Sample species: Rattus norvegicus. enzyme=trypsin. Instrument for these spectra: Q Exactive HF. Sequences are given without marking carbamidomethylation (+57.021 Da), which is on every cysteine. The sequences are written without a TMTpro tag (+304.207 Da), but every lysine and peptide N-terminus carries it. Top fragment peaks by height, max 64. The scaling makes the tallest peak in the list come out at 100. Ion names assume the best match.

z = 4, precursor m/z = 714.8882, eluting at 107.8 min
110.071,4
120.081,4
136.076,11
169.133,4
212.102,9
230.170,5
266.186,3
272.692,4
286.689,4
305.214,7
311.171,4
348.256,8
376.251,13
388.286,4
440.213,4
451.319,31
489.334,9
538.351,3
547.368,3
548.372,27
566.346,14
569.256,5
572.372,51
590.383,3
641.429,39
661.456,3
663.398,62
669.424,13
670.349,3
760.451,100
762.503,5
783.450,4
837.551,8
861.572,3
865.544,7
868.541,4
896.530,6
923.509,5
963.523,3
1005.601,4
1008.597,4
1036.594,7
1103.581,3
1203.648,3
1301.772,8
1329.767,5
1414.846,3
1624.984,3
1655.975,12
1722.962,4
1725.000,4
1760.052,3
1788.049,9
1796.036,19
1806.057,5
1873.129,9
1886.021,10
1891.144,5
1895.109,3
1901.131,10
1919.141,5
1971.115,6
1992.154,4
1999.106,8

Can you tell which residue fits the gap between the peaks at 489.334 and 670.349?
Measured gap 181.015 versus residue mass 181.014: a match to threonine (T) with phosphorylation.

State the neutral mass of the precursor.
The neutral mass is 2855.524 Da, from (m/z − 1.00728) × 4.

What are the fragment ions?
immonium Y	136.076
tag ion	305.214
a1	348.256
b1	376.251
y1	451.319
b2	489.334
y2	566.346
b3-H3PO4	572.372
y3	663.398
b4-H3PO4	669.424
b3	670.349
y4	760.451
b6-H3PO4	865.544
b6	963.523
y6	1036.594
b8-H3PO4	1103.581
y12	1655.975
b14-H3PO4	1722.962
y13-H3PO4	1725.000
y14-H3PO4	1796.036
b15-H3PO4	1886.021
y15-H3PO4	1895.109
y16-H3PO4	1992.154
b16-H3PO4	1999.106

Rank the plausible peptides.
AIT(+79.97)PPVAS(+79.97)PVGRPLYLPPDK
ID confidence: high

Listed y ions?
y1, y2, y3, y4, y6 and y12.